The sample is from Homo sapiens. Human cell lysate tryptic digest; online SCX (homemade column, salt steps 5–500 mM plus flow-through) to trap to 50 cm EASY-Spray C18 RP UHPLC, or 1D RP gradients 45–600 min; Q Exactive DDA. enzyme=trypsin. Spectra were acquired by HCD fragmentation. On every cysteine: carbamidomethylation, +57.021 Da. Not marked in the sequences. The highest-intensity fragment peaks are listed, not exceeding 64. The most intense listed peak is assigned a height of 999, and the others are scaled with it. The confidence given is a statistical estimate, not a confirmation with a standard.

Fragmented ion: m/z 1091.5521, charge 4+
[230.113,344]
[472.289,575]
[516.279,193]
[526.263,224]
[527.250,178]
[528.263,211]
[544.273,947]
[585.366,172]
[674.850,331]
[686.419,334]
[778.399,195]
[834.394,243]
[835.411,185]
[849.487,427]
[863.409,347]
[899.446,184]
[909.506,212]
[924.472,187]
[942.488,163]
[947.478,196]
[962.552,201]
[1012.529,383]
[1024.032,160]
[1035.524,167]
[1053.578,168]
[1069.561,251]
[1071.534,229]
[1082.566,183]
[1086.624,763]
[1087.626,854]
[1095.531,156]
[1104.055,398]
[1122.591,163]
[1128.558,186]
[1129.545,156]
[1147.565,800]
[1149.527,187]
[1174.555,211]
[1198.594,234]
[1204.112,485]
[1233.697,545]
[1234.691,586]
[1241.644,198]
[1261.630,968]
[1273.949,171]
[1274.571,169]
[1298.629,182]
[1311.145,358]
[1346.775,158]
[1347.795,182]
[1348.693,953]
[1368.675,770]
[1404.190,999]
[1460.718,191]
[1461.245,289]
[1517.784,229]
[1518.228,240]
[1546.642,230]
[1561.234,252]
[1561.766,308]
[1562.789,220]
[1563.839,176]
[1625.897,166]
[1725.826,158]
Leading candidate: TQSNLPTSLEGLSNLADVDLSCNDLTRVPECLYTLPSLR selected as M+1 - 0.75; alternatively TQSNLPTSLEGLSN(deam)LADVDLSCNDLTRVPECLYTLPSLR - 0.15
Precursor neutral mass: 4362.179 Da (M+1 peak)
Fragment ions (top candidate): b2 = 230.113, y4 = 472.289, a5 = 516.279, b5-H2O = 526.263, b5-NH3 = 527.250, int(PTSLE) = 528.263, b5 = 544.273, y5 = 585.366, y11 2+ = 674.850, y6 = 686.419, y7 = 849.487, y15 2+ = 909.506, b9-H2O = 924.472, b9 = 942.488, y8 = 962.552, y17 2+ = 1024.032, b10 = 1071.534, y18-NH3 2+ = 1095.531, y18 2+ = 1104.055, y9 = 1122.591, b11 = 1128.558, y19 2+ = 1147.565, y20 2+ = 1204.112, b12 = 1241.644, y21 2+ = 1261.630, y22 2+ = 1311.145, y11 = 1348.693, y23 2+ = 1368.675, y24 2+ = 1404.190, y25 2+ = 1460.718